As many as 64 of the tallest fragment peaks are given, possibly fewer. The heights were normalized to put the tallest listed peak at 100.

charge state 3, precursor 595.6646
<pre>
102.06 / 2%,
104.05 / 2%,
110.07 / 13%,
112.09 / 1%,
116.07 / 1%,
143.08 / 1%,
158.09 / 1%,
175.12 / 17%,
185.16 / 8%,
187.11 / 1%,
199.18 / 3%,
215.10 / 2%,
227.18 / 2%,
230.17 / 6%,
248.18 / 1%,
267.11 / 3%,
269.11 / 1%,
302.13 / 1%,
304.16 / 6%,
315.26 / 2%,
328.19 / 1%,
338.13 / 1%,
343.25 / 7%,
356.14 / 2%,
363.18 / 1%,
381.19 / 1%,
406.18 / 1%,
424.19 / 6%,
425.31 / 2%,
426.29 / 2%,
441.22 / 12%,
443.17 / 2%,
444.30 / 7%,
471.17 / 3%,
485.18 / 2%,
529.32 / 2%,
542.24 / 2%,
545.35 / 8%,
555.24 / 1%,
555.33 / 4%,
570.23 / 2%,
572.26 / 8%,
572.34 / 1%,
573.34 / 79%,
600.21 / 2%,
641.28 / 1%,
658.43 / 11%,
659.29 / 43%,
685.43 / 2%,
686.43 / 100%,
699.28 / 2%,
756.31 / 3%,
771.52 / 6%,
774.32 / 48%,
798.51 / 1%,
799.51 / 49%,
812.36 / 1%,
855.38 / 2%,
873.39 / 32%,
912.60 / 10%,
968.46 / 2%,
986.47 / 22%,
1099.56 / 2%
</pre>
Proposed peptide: [+229.1629]-LTELILVDSMHER
Probability correct: 99%
Lower-ranked matches: nothing close
Modified residues: a TMT 6/10/11-plex tag on the N-terminus; Elemental formula: C75[13C]4H134N19[15N]O24S; Calculated mass: 1783.9705 Da; Mass error: +0.8 ppm; Matched intensity: 94%; Backbone bonds with an ion: 12 of 12; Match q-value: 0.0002; Measured neutral mass: 1783.972 Da; Order not fixed by the main ion series: none
Ion assignments:
* 102.06 = immonium E
* 104.05 = immonium M
* 110.07 = immonium H
* 112.09 = immonium R-NH3
* 158.09 = y1-NH3
* 175.12 = y1
* 187.11 = internal-VD-CO
* 199.18 = internal-LI-CO
* 215.10 = internal-VD
* 227.18 = internal-LI
* 230.17 = cleaved tag
* 267.11 = internal-HE
* 269.11 = internal-MH
* 302.13 = internal-VDS
* 304.16 = y2
* 315.26 = a1
* 328.19 = internal-LVD
* 338.13 = internal-SMH-H2O
* 343.25 = b1
* 356.14 = internal-SMH
* 424.19 = y3-NH3
* 426.29 = b2-H2O
* 441.22 = y3
* 444.30 = b2
* 471.17 = internal-DSMH
* 485.18 = internal-SMHE
* 545.35 = a3
* 555.24 = y4-NH3
* 555.33 = b3-H2O
* 572.26 = y4
* 573.34 = b3
* 641.28 = y5-H2O
* 658.43 = a4
* 659.29 = y5
* 686.43 = b4
* 756.31 = y6-H2O
* 771.52 = a5
* 774.32 = y6
* 799.51 = b5
* 855.38 = y7-H2O
* 873.39 = y7
* 912.60 = b6
* 968.46 = y8-H2O
* 986.47 = y8
* 1099.56 = y9

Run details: The analysed material came from Staphylococcus aureus. Sample details: tmt mix: ticagrelor doses and temperatures (2D thermal proteome profiling). Proteins were subjected to digestion with trypsin. The mass spectrometer was Q Exactive.